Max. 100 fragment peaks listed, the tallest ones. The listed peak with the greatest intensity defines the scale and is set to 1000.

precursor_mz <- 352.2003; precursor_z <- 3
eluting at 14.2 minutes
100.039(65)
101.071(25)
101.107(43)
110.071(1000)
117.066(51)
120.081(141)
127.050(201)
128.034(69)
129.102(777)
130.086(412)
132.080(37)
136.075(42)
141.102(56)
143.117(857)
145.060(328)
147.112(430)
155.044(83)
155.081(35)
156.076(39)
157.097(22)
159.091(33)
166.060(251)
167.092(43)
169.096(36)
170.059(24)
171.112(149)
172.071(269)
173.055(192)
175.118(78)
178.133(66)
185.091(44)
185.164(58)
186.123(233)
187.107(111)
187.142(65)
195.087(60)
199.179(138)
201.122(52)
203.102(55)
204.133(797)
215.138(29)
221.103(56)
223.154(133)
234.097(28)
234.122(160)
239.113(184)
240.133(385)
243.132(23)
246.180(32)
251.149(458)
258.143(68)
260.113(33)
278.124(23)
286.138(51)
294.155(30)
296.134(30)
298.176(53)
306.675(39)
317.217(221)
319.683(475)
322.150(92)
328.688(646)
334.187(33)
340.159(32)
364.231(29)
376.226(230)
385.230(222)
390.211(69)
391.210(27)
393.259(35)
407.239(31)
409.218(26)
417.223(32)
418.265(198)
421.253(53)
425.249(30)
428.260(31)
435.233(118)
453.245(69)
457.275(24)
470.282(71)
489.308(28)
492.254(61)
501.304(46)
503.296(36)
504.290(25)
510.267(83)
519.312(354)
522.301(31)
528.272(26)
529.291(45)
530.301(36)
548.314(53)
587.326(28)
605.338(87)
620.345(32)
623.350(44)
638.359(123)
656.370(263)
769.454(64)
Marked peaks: 101.107 is imm. K, 110.071 is imm. H, 129.102 is y1-18, 130.086 is y1-17, 143.117 is internal GI-28, 145.060 is a2, 147.112 is y1, 155.044 is b2-18, 171.112 is internal GI, 173.055 is b2, 185.091 is internal TT-18, 186.123 is y2-18, 187.107 is y2-17, 187.142 is internal TI-28, 201.122 is y4-17(2+), 203.102 is internal TT, 204.133 is y2, 215.138 is internal TI, 221.103 is internal HT-18, 223.154 is internal IH-28, 239.113 is internal HT, 251.149 is internal IH, 258.143 is a3, 286.138 is b3, 317.217 is y3, 319.683 is y6-18(2+), 322.150 is internal HTT-18, 328.688 is y6(2+), 340.159 is internal HTT, 364.231 is internal IIH, 376.226 is y7-18(2+), 385.230 is y7(2+), 417.223 is b8-18(2+), 418.265 is y4, 421.253 is internal GIIH, 453.245 is internal IHTT, 470.282 is y9(2+), 501.304 is y5-18, 519.312 is y5, 638.359 is y6-18, 656.370 is y6, 769.454 is y7
Peptide call: N(+0.98)GIIHTTIGK (confident, 99%)
Elemental formula: C46H79N13O15; Monoisotopic mass: 1053.5819 Da; Backbone bonds with an ion: 9 of 9; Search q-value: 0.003; Precursor neutral mass: 1053.579 Da

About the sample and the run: The sample was digested using trypsin. Acquisition details: instrument Q Exactive HF, fragmentation HCD.